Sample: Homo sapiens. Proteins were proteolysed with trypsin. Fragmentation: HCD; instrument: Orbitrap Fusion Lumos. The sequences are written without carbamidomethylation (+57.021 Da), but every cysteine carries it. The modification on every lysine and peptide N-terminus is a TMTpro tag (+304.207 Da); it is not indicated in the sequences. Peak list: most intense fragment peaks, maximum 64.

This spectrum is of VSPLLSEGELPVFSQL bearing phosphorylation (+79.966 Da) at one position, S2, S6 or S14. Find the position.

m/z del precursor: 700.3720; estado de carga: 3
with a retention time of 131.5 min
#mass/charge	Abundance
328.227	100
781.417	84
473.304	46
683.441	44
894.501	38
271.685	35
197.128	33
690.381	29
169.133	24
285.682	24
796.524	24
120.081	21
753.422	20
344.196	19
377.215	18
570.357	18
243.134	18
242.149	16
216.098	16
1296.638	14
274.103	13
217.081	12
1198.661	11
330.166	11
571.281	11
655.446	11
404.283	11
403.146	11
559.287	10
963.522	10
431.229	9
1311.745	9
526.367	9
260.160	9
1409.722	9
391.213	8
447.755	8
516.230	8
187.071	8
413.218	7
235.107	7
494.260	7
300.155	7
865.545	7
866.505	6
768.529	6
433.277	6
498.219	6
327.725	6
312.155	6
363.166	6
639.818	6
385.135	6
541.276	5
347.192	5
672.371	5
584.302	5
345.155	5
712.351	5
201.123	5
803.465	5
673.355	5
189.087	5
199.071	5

Site = S2; peptide = VS(+79.97)PLLSEGELPVFSQL. Looking at b2 at 571.281, b4 at 781.417 and b5 at 894.501, the match is with S2, not with S6. When tested against y6 at 690.381, b4 at 781.417 and b5 at 894.501, the placement at S2 holds and the placement at S14 does not.

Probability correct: 0.99
Peaks accounted for: immonium F 120.081, int(PV-CO) 169.133, int(EG) 187.071, int(SE-CO) 189.087, int(PV) 197.128, int(SE-H2O) 199.071, int(LS) 201.123, int(SQ) 216.098, int(SE) 217.081, int(FS) 235.107, y2-H2O 242.149, y2-NH3 243.134, y2 260.160, int(SEG) 274.103, int(GEL) 300.155, y3-NH3 330.166, int(PVF) 344.196, int(FSQ-H2O) 345.155, y3 347.192, int(FSQ) 363.166, int(SEGE) 403.146, b1 404.283, int(PVFS) 431.229, b2-H3PO4 473.304, y4 494.260, int(PVFSQ) 559.287, b3-H3PO4 570.357, b2 571.281, y6-H2O 672.371, y6-NH3 673.355, b4-H3PO4 683.441, y6 690.381, a4 753.422, b4 781.417, b5-H3PO4 796.524, y7 803.465, a5 866.505, b5 894.501, b6-H2O 963.522, b9-H3PO4 1198.661, b9 1296.638, b10-H3PO4 1311.745, b10 1409.722